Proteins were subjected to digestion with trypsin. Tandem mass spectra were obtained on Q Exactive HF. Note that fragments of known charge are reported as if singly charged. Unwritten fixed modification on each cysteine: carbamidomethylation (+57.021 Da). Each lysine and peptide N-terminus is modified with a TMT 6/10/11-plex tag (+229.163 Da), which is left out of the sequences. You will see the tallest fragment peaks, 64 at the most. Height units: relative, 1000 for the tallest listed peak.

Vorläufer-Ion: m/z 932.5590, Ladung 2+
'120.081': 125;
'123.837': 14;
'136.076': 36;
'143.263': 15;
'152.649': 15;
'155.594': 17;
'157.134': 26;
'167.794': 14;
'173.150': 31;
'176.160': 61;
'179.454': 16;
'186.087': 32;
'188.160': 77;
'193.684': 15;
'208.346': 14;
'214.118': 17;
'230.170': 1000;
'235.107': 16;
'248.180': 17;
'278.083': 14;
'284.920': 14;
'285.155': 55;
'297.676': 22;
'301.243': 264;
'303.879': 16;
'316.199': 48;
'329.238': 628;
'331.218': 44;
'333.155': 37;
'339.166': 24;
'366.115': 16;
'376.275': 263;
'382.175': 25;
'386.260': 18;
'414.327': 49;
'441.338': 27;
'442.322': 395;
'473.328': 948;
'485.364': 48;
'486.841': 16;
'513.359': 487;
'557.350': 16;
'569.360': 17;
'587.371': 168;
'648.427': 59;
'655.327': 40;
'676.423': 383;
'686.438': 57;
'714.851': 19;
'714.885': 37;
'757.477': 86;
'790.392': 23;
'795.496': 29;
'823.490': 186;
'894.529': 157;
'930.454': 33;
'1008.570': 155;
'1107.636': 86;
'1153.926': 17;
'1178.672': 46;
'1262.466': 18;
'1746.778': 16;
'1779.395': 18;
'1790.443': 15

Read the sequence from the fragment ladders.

The precursor sits at m/z 932.5590 with charge 2+, so the neutral mass is 1863.103 Da.

Here is the y series, read from the C-terminus and starting from water plus a proton (19.018):
y1 376.275: +357.257 = K(+229.16)
y2 473.328: +97.053 = P
y3 587.371: +114.043 = N
y4 686.438: +99.067 = V
y5 757.477: +71.039 = A
Beyond the last y ion, up to the whole peptide (MH+): 1106.63 = a gap (residues unknown)

b ions read from the N-terminal end; the starting point is a proton (1.007):
b1 329.238: +328.231 = V with the terminal +229.16
b2 442.322: +113.084 = L/I
b3 513.359: +71.037 = A
b4 676.423: +163.064 = Y
b5 823.490: +147.067 = F
b6 894.529: +71.039 = A
b7 1008.570: +114.041 = N
b8 1107.636: +99.066 = V
b9 1178.672: +71.036 = A

The spectrum is assigned to VIAYFANVAVNPK, calculated mass 1863.102 Da. Caveat: nothing in these steps tells L from I.

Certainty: very strong
Fragment assignments:
120.081 Imm-F
136.076 Imm-Y
186.087 int(AN)
214.118 int(NV)
230.170 intact tag
235.107 int(AY)
285.155 int(ANV)
301.243 a1
329.238 b1
333.155 int(FAN)
376.275 y1
382.175 int(AYF)
414.327 a2
442.322 b2
473.328 y2
485.364 a3
513.359 b3
569.360 y3-H2O
587.371 y3
648.427 a4
676.423 b4
686.438 y4
757.477 y5
795.496 a5
823.490 b5
894.529 b6
1008.570 b7
1107.636 b8
1178.672 b9